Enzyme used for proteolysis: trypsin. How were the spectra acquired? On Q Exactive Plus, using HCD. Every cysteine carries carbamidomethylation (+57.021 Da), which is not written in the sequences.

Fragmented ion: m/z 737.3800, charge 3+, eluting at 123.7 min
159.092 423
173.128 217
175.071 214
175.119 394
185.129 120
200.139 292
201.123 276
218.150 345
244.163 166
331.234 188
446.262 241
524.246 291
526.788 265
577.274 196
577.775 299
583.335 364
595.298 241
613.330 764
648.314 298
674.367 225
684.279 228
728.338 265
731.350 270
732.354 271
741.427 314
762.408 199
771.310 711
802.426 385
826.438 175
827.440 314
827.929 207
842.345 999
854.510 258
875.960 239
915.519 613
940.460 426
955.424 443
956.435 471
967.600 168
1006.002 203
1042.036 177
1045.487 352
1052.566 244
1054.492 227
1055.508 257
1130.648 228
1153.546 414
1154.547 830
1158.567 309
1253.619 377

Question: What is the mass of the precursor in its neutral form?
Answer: The expression (m/z − 1.00728) × 3 evaluates to 2209.118 Da.

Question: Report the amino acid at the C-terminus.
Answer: Lysine (K).

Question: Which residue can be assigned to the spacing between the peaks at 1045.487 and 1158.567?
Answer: The step is 113.080; leucine or isoleucine (L/I) has residue mass 113.084 and matches it.

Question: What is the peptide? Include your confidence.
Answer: KAMEVEIEDLHLQIDDIAK, probability 99%

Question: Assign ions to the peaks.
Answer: 200.139 b2 | 201.123 y2-NH3 | 218.150 y2 | 331.234 y3 | 446.262 y4 | 526.788 y9^2 | 583.335 y10^2 | 648.314 b11^2 | 674.367 y6 | 802.426 y7 | 826.438 y14^2 | 875.960 y15^2 | 915.519 y8 | 940.460 b16^2 | 1006.002 y17^2 | 1045.487 b9 | 1052.566 y9 | 1158.567 b10
Another precursor seems to contribute: VTWAHPEFGQVLASCSFDR (3+, m/z 736.35): 175.119 y1 | 524.246 y4 | 595.298 b5 | 684.279 y5 | 771.310 y6 | 842.345 y7 | 955.424 y8 | 1054.492 y9 | 1153.546 b10